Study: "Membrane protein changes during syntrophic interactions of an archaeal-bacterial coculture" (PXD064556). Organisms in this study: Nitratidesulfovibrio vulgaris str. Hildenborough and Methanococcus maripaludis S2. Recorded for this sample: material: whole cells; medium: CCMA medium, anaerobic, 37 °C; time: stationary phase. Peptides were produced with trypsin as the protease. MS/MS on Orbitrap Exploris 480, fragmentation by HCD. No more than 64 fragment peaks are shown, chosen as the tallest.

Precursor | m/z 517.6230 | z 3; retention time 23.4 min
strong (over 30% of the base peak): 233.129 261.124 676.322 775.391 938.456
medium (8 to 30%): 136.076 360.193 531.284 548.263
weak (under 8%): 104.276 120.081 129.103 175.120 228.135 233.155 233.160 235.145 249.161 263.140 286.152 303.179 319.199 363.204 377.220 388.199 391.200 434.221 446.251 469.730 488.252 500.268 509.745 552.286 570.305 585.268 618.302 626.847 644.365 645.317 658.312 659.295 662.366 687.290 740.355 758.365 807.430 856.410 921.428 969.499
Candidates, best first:
- AGVALGLLTHHYGNK (highly likely)
Elemental formula: C70H111N21O19; Calculated mass: 1549.8365 Da; Mass error: +6.9 ppm; Cleavages seen: 6 of 14; Order taken from the database: A1-V3, G6-L7, T9-H10, H11-K15
Annotated peaks:
* 618.302 = y5
* 856.410 = y7
* 969.499 = y8
* 570.305 = y10 2+
* 626.847 = y11 2+
* 662.366 = y12 2+
* 228.135 = b3
* 129.103 = y1-H2O
* 136.076 = immonium Y